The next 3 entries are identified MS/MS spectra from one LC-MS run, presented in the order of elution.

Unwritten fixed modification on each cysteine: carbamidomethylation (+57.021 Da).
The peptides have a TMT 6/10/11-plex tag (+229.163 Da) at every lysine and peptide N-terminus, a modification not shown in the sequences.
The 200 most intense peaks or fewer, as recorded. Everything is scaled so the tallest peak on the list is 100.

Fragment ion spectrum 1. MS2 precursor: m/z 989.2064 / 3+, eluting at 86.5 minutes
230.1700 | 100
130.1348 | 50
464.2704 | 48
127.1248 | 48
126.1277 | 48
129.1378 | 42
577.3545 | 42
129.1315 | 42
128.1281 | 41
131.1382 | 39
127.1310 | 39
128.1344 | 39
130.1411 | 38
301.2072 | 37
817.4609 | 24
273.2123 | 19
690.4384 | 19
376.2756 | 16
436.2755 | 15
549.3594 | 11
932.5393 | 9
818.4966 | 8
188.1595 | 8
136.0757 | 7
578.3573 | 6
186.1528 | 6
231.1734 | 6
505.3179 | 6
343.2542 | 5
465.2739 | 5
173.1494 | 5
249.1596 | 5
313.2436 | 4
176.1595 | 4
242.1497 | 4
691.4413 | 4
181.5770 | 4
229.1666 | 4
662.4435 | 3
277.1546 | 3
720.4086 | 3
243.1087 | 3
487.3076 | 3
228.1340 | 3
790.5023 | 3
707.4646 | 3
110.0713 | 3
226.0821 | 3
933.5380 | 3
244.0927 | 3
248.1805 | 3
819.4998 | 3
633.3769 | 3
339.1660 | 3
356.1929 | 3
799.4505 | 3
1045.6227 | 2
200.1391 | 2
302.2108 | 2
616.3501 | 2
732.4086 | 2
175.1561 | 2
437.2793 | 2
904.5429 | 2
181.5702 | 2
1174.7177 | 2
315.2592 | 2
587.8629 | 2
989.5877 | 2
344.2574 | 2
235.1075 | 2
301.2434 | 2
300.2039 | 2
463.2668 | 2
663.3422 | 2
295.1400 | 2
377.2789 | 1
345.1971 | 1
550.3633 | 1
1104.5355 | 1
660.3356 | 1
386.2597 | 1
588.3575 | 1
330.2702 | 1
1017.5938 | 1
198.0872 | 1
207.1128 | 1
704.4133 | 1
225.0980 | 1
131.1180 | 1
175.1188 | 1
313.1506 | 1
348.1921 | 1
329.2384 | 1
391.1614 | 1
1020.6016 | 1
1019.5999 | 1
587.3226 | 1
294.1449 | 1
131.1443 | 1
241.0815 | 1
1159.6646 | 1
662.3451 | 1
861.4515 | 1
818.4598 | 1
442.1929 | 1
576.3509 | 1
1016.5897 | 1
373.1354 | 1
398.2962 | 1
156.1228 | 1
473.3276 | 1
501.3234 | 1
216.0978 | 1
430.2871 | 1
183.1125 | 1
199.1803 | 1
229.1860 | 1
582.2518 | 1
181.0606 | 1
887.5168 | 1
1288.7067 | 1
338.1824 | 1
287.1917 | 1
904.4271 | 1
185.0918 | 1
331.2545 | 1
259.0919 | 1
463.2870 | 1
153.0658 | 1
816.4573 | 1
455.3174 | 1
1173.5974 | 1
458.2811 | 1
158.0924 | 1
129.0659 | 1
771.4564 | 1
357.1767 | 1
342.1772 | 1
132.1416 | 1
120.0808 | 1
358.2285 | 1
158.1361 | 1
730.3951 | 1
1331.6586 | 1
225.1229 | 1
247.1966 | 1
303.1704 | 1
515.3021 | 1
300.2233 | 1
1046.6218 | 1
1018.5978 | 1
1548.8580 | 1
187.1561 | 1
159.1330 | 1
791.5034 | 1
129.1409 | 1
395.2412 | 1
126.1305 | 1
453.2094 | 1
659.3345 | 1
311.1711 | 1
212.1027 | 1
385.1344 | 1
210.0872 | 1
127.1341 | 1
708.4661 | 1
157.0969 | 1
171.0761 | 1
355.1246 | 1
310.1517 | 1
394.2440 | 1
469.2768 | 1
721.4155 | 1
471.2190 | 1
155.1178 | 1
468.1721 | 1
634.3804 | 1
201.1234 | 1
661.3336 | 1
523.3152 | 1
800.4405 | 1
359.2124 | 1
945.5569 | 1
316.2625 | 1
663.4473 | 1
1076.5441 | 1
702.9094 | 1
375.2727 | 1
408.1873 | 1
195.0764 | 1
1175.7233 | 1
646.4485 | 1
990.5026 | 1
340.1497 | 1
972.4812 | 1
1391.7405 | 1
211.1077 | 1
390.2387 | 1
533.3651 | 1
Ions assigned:
126.1277	tag reporter
126.1305	tag reporter
127.1248	tag reporter
127.1310	tag reporter
127.1341	tag reporter
128.1281	tag reporter
128.1344	tag reporter
129.1315	tag reporter
129.1378	tag reporter
129.1409	tag reporter
130.1348	tag reporter
130.1411	tag reporter
131.1382	tag reporter
131.1443	tag reporter
132.1416	tag reporter isotope
136.0757	Y immonium
157.0969	int. PS-CO
185.0918	int. PS
198.0872	int. SQ-H2O
200.1391	int. NL-CO
216.0978	int. SQ
226.0821	int. NE-H2O
228.1340	int. NL
230.1700	whole tag
231.1734	whole tag isotope
241.0815	int. EE-H2O
242.1497	int. LQ
243.1087	int. QN
244.0927	int. NE
249.1596	int. YL-CO
259.0919	int. EE
273.2123	a(1)
277.1546	int. YL
295.1400	int. PSQ-H2O
301.2072	b(1)
302.2108	b(1) isotope
313.1506	int. PSQ
339.1660	int. LNE-H2O
342.1772	int. NLN
355.1246	int. NEE-H2O
356.1929	int. LQN
357.1767	int. LNE
373.1354	int. NEE
376.2756	y(1)
377.2789	y(1) isotope
390.2387	int. YLL
436.2755	a(2)
437.2793	a(2) isotope
442.1929	int. PSQE
455.3174	int. KP
464.2704	b(2)
465.2739	b(2) isotope
469.2768	int. LLQN
471.2190	int. NLNE
487.3076	y(2)-H2O
505.3179	y(2)
549.3594	a(3)
550.3633	a(3) isotope
577.3545	b(3)
578.3573	b(3) isotope
587.8629	y(6)++
588.3575	int. TEK
616.3501	y(3)-NH3
633.3769	y(3)
634.3804	y(3) isotope
662.4435	a(4)
663.4473	a(4) isotope
690.4384	b(4)
691.4413	b(4) isotope
702.9094	y(8)++
720.4086	y(4)
721.4155	y(4) isotope
790.5023	a(5)
791.5034	a(5) isotope
799.4505	y(5)-H2O
800.4405	y(5)-NH3
817.4609	y(5)
818.4598	y(5) isotope
818.4966	b(5)
819.4998	b(5) isotope
904.5429	a(6)
932.5393	b(6)
933.5380	b(6) isotope
1045.6227	b(7)
1046.6218	b(7) isotope
1159.6646	b(8)
1174.7177	y(6)
1175.7233	y(6) isotope
1288.7067	b(9)
1548.8580	y(10)
Suggested sequence: AYLLQNLNEEGSTEKPSQEK
Estimated confidence: 99%
Formula: C121[13C]12H216N29[15N]3O43
Precursor error: -1.3 ppm
Bond coverage: 17 of 19
Protein's organism: Mus musculus
Measured neutral mass: 2964.597 Da

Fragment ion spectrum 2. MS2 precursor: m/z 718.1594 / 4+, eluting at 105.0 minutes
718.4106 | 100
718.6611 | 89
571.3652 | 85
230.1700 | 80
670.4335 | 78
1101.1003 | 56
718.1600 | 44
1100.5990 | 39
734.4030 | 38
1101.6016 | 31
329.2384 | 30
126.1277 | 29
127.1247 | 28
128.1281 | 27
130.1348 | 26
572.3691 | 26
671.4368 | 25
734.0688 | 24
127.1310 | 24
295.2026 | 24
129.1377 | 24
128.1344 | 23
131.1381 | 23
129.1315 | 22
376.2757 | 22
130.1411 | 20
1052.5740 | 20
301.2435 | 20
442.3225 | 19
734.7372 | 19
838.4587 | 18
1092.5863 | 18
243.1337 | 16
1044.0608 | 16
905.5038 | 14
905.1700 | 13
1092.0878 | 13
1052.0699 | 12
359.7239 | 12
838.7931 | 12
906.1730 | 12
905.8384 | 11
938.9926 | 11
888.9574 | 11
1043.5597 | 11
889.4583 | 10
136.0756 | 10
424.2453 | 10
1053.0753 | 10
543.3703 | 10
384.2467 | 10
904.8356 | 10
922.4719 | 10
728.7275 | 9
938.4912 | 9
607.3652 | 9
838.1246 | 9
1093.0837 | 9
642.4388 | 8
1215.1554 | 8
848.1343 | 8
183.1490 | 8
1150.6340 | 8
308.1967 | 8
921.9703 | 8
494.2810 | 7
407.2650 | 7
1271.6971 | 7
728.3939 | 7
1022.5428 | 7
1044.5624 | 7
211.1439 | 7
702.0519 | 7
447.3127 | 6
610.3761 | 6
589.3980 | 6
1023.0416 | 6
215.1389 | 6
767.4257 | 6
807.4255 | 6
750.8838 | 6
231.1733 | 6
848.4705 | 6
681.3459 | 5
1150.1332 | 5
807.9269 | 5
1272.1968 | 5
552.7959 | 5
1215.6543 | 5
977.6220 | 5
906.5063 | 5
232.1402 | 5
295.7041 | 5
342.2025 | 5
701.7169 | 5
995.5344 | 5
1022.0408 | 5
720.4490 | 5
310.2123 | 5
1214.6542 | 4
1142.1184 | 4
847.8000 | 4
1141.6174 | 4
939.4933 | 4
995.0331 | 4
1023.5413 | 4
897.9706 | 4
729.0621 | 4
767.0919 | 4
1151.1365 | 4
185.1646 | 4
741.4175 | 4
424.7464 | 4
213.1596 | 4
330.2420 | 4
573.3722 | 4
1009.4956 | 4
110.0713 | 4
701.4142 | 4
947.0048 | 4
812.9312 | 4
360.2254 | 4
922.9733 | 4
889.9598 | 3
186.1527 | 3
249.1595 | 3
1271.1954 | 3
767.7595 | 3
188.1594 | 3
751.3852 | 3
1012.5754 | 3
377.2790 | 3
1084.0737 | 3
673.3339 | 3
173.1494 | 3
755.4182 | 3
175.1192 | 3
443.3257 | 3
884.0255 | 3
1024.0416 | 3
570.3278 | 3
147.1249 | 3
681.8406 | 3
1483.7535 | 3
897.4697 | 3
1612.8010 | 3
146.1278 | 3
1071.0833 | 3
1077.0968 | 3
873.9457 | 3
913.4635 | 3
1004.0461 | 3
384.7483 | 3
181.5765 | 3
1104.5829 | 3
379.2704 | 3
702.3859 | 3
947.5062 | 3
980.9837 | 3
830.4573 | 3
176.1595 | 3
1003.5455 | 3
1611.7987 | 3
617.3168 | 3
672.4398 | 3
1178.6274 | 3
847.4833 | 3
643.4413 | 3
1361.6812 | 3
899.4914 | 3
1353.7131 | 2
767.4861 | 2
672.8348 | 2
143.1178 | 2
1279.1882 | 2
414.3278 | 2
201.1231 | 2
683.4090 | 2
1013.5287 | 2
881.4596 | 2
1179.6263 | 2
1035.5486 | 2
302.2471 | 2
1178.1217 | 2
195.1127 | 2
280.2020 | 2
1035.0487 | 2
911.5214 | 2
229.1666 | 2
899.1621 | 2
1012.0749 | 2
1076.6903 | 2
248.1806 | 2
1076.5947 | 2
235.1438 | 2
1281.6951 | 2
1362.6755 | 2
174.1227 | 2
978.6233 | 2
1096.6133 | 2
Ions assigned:
126.1277	tag reporter
127.1247	tag reporter
127.1310	tag reporter
128.1281	tag reporter
128.1344	tag reporter
129.1315	tag reporter
129.1377	tag reporter
130.1348	tag reporter
130.1411	tag reporter
131.1381	tag reporter
136.0756	Y immonium
183.1490	int. PI-CO
185.1646	int. IV-CO
195.1127	int. PP
211.1439	int. PI
213.1596	int. IV
215.1389	int. LE-CO
230.1700	whole tag
231.1733	whole tag isotope
243.1337	int. LE
295.2026	y(3)++
295.7041	y(3)++ isotope
301.2435	a(1)
302.2471	a(1) isotope
308.1967	int. PPI
310.2123	int. PIV
329.2384	b(1)
330.2420	b(1) isotope
342.2025	int. LEV
359.7239	y(4)++
360.2254	y(4)++ isotope
376.2757	y(1)
377.2790	y(1) isotope
407.2650	int. VPPI
414.3278	a(2)
424.2453	y(5)++
424.7464	y(5)++ isotope
442.3225	b(2)
443.3257	b(2) isotope
543.3703	a(3)
552.7959	y(7)++
570.3278	int. PPIVY
571.3652	b(3)
572.3691	b(3) isotope
573.3722	b(3) 2nd isotope
589.3980	y(3)
617.3168	y(8)++
642.4388	a(4)
643.4413	a(4) isotope
670.4335	b(4)
671.4368	b(4) isotope
672.4398	b(4) 2nd isotope
672.8348	y(9)-NH3++
673.3339	y(9)-NH3++ isotope
681.3459	y(9)++
683.4090	int. PPIVYL
701.4142	y(4)-NH3
701.7169	y(15)+++
702.0519	y(15)+++ isotope
702.3859	y(15)+++ 2nd isotope
718.1600	parent++++
718.4106	parent++++ isotope
718.6611	parent++++ 2nd isotope
734.0688	y(16)+++
734.4030	y(16)+++ isotope
734.7372	y(16)+++ 2nd isotope
750.8838	y(10)-NH3++
751.3852	y(10)-NH3++ isotope
767.0919	y(17)+++
767.4257	y(17)+++ isotope
767.4861	b(5)
767.7595	y(17)+++ 2nd isotope
807.4255	y(11)-NH3++
807.9269	y(11)-NH3++ isotope
830.4573	y(5)-NH3
847.4833	y(5)
847.8000	y(19)+++
848.1343	y(19)+++ isotope
848.4705	y(19)+++ 2nd isotope
888.9574	y(12)-NH3++
889.4583	y(12)-NH3++ isotope
889.9598	y(12)-NH3++ 2nd isotope
897.4697	y(12)++
897.9706	y(12)++ isotope
938.4912	y(13)-NH3++
938.9926	y(13)-NH3++ isotope
939.4933	y(13)-NH3++ 2nd isotope
947.0048	y(13)++
947.5062	y(13)++ isotope
977.6220	b(7)
978.6233	b(7) isotope
995.0331	y(14)-NH3++
995.5344	y(14)-NH3++ isotope
1003.5455	y(14)++
1004.0461	y(14)++ isotope
1012.0749	b(15)++
1012.5754	b(15)++ isotope
1043.5597	y(15)-NH3++
1044.0608	y(15)-NH3++ isotope
1044.5624	y(15)-NH3++ 2nd isotope
1052.0699	y(15)++
1052.5740	y(15)++ isotope
1053.0753	y(15)++ 2nd isotope
1076.5947	b(16)++
1076.6903	b(8)
1077.0968	b(16)++ isotope
1092.0878	y(16)-NH3++
1092.5863	y(16)-NH3++ isotope
1093.0837	y(16)-NH3++ 2nd isotope
1100.5990	y(16)++
1101.1003	y(16)++ isotope
1101.6016	y(16)++ 2nd isotope
1104.5829	y(7)
1141.6174	y(17)-NH3++
1142.1184	y(17)-NH3++ isotope
1150.1332	y(17)++
1150.6340	y(17)++ isotope
1151.1365	y(17)++ 2nd isotope
1214.6542	y(18)++
1215.1554	y(18)++ isotope
1215.6543	y(18)++ 2nd isotope
1271.1954	y(19)++
1271.6971	y(19)++ isotope
1272.1968	y(19)++ 2nd isotope
1361.6812	y(9)
1362.6755	y(9) isotope
Suggested sequence: VLEVPPIVYLRQEQEEEGRK
Estimated confidence: 99%
Formula: C123[13C]8H215N31[15N]2O38
Precursor error: -1.0 ppm
Bond coverage: 15 of 19
Protein's organism: Mus musculus
Measured neutral mass: 2868.608 Da

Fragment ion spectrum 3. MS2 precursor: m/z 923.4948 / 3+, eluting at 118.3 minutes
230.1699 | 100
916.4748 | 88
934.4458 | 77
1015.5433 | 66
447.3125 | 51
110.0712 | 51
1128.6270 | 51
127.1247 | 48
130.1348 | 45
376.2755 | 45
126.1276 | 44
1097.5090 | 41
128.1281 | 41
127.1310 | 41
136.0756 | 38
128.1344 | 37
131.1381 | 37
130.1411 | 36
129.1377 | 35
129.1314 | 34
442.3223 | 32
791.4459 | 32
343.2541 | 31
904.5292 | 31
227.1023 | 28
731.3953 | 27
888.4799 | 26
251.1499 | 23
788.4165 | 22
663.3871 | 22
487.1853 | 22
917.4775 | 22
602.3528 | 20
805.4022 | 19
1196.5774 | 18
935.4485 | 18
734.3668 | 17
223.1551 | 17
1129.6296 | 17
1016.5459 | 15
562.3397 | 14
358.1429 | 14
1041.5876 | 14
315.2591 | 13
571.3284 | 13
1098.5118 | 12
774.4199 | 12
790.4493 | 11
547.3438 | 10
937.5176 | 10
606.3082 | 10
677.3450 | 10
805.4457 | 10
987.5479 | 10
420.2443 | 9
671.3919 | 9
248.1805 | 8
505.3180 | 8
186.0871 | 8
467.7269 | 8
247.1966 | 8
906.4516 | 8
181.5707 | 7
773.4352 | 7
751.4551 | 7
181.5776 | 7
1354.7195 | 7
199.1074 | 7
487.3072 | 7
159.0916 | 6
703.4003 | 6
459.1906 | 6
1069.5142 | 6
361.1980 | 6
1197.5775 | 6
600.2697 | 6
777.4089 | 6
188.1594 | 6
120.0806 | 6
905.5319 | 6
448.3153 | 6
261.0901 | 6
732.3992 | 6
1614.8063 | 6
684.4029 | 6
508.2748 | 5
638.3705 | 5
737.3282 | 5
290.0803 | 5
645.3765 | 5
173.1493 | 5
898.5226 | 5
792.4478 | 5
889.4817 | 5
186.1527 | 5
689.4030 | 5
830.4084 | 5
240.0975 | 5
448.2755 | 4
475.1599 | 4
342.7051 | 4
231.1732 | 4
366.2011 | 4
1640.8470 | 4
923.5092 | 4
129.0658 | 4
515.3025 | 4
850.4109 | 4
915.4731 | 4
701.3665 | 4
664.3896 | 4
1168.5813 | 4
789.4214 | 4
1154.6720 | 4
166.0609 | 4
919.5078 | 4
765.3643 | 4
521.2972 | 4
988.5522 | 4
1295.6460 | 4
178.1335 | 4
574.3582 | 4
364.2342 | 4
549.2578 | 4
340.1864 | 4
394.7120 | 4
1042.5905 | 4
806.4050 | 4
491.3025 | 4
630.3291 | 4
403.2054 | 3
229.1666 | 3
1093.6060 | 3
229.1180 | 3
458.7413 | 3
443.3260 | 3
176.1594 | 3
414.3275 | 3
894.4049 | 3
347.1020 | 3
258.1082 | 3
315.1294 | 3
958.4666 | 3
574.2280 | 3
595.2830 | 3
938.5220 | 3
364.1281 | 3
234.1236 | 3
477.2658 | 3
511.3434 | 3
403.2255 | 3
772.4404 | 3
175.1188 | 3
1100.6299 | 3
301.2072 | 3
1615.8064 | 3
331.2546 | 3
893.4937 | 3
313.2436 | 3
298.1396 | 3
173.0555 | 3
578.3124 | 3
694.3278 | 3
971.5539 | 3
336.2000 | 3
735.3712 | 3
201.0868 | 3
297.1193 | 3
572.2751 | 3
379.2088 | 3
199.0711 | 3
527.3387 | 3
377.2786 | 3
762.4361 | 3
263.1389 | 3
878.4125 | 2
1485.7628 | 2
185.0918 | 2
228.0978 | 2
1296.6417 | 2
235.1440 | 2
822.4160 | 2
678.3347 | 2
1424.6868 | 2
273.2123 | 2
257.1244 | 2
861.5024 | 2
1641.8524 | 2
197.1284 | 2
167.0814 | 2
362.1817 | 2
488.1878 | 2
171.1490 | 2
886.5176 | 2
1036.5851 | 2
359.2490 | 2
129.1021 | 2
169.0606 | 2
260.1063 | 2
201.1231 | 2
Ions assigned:
110.0712	H immonium
126.1276	tag reporter
127.1247	tag reporter
127.1310	tag reporter
128.1281	tag reporter
128.1344	tag reporter
129.1314	tag reporter
129.1377	tag reporter
130.1348	tag reporter
130.1411	tag reporter
131.1381	tag reporter
186.0871	int. GQ
199.1074	int. PE-CO
223.1551	int. IH-CO
227.1023	int. PE
230.1699	whole tag
231.1732	whole tag isotope
251.1499	int. IH
260.1063	int. VC
261.0901	int. EM
290.0803	int. CE
297.1193	int. EGQ-H2O
315.1294	int. EGQ
315.2591	a(1)
340.1864	int. LPE
343.2541	b(1)
347.1020	int. CEG
358.1429	int. PEM
359.2490	y(1)-NH3
364.2342	int. IHL
376.2755	y(1)
377.2786	y(1) isotope
379.2088	int. HLQ
414.3275	a(2)
442.3223	b(2)
443.3260	b(2) isotope
447.3125	y(2)
448.3153	y(2) isotope
475.1599	int. CEGQ
487.1853	int. PEME
488.1878	int. PEME isotope
521.2972	y(7)++
562.3397	y(3)
574.3582	a(3)
600.2697	int. PEMEI
602.3528	b(3)
645.3765	y(4)-H2O
663.3871	y(4)
664.3896	y(4) isotope
703.4003	a(4)
731.3953	b(4)
732.3992	b(4) isotope
737.3282	int. PEMEIH
773.4352	y(5)-H2O
774.4199	y(5)-NH3
788.4165	b(5)
789.4214	b(5) isotope
791.4459	y(5)
792.4478	y(5) isotope
886.5176	y(6)-H2O
888.4799	a(6)
889.4817	a(6) isotope
904.5292	y(6)
905.5319	y(6) isotope
916.4748	b(6)
917.4775	b(6) isotope
987.5479	a(7)
988.5522	a(7) isotope
1015.5433	b(7)
1016.5459	b(7) isotope
1041.5876	y(7)
1042.5905	y(7) isotope
1100.6299	a(8)
1128.6270	b(8)
1129.6296	b(8) isotope
1154.6720	y(8)
1354.7195	b(10)
1485.7628	b(11)
1614.8063	b(12)
1615.8064	b(12) isotope
1640.8470	y(12)
1641.8524	y(12) isotope
Suggested sequence: LVCEGQVLPEMEIHLQTDAK
Estimated confidence: 99%
Formula: C115[13C]8H204N28[15N]2O37S2
Precursor error: -1.0 ppm
Bond coverage: 18 of 19
Protein's organism: Mus musculus
Measured neutral mass: 2767.463 Da

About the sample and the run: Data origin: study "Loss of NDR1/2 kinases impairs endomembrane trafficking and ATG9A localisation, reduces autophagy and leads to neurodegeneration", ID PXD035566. Sample organism: Mus musculus. Sample details: strain: C57BL/6J background; material: hippocampus; time: postnatal day 20; extract: total proteome (phospho-enrichment flow-through), high-pH reversed-phase fraction; tmt mix: 5 control and 5 Ndr1/2 double knockout hippocampi; fraction: high-pH fraction 4. Proteolytic enzyme: trypsin. Mass spectrometer: Orbitrap Eclipse. Fragmentation method: HCD.